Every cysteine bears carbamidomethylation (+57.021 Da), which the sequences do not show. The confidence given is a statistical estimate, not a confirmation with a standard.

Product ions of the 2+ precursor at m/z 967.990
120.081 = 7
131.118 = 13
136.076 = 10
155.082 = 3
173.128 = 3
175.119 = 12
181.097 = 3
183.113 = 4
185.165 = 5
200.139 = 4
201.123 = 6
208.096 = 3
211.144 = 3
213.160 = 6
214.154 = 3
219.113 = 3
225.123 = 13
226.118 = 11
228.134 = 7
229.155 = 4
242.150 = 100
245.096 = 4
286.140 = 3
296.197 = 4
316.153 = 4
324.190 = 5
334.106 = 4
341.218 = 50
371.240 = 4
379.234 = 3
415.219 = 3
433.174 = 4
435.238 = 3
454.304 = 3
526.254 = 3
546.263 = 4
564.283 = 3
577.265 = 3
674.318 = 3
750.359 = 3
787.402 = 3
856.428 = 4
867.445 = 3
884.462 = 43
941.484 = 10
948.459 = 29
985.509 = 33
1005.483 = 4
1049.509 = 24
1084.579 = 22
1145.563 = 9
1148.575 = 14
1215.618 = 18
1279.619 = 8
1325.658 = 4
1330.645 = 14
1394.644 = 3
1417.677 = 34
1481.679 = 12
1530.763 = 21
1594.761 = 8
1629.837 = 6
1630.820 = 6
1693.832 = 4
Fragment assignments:
- 242.15: b2
- 341.22: b3
- 884.46: y7-CH4SO
- 1417.68: y12-CH4SO
- 985.51: y8-CH4SO
- 948.46: y7
- 1049.51: y8
- 1084.58: b10
- 1530.76: y13-CH4SO
- 1215.62: y10-CH4SO
- 1148.58: y9
- 1330.65: y11-CH4SO
- 225.12: b2-NH3
- 1481.68: y12
- 175.12: y1
- 1279.62: y10
- 1594.76: y13
- 228.13: internal QV
- 201.12: internal LS
- 213.16: internal VL
- 1629.84: y14-CH4SO
- 324.19: b3-NH3
- 185.17: internal VL-CO
- 433.17: internal SDMV
- 200.14: internal QV-CO
- 334.11: internal SDM
- 371.24: y3-CH4SO
- 183.11: internal LS-H2O
- 316.15: internal LSD
- 1693.83: y14
- 415.22: internal VLSD
- 173.13: internal LS-CO
- 787.40: b7
- 1394.64: y11
- 564.28: y4
- 454.30: b4
- 750.36: y5
- 435.24: y3
- 214.15: a2
First choice: IQVLSDMVTPTWEM[Oxidation]IR (0.99)
Molecular formula: C85H139N21O26S2
Bonds covered: 13 of 15
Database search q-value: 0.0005

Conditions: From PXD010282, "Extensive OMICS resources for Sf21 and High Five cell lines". Organisms in this study: Spodoptera frugiperda and Trichoplusia ni. Recorded for this sample: strain: Sf21; material: cells; extract: tryptic peptides, high pH reversed-phase prefractionated; method: MaxQuant Andromeda peak list, HCD FTMS. Protease used: trypsin. The peak lists were processed by MaxQuant, which moves fragments of known charge to their 1+ m/z.